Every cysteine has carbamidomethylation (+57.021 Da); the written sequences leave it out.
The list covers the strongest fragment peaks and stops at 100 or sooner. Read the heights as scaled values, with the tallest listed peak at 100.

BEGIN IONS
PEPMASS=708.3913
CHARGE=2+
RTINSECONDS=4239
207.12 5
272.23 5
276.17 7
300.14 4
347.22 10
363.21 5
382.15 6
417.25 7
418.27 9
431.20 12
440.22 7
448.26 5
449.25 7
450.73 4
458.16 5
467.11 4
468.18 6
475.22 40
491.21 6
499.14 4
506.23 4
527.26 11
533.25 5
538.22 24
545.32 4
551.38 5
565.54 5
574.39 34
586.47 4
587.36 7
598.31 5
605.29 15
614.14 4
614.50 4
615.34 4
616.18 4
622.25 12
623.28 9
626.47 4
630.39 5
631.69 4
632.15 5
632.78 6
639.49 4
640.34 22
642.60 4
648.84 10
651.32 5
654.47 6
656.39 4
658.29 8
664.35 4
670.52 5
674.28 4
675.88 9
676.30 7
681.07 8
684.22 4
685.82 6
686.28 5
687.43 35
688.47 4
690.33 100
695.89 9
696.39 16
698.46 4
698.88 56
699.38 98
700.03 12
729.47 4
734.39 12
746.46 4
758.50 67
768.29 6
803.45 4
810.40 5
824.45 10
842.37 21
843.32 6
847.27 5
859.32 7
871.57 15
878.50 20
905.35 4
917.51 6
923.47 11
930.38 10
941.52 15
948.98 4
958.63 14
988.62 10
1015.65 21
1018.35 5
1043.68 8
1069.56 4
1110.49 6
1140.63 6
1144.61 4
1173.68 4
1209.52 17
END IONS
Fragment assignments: y2 +TR = 276.17 | y3 +A = 347.22 | y4 +Q = 475.22 | y5 +V = 574.39 | y6 +L = 687.43 | y7 +A = 758.50 | y8 +I = 871.57 | y9 +S = 958.63 | y10 +G = 1015.65 | y11 +E = 1144.61 | b3 +IGT = 272.23 | b5 +EG = 458.16 | b6 +S = 545.32 | b7 +I = 658.29 | b8 +A = 729.47 | b9 +L = 842.37 | b10 +V = 941.52 | b11 +Q = 1069.56 | b12 +A = 1140.63 | y6-NH3 = 670.52 | b5-H2O = 440.22 | b6-H2O = 527.26 | b7-H2O = 640.34 | b9-H2O = 824.45 | b10-H2O = 923.47 | a7 = 630.39 | parent-H2O²⁺ = 699.38 | y6+i = 688.47 | b9+i = 843.32
Sequence: IGTEGSIALVQATR (prob. 0.99)
Calculated monoisotopic mass: 1414.7780 Da | Mass error: -7.0 ppm | Share of listed intensity explained: 44% | Cleavages seen: 10 of 13 | Taxon: Prymnesium parvum | Residues the ladder does not order: I1-T3, T13-R14

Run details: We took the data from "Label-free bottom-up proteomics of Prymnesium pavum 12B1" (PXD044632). The sample was sourced from Prymnesium parvum. Sample details: strain: 12B1; material: lyophilized cell pellet; extract: tryptic peptides (urea/SDS lysate). The digesting enzyme was trypsin. Note that the data were acquired on Orbitrap Fusion with CID fragmentation. Fragments were measured at unit resolution, so match them within 0.5 m/z.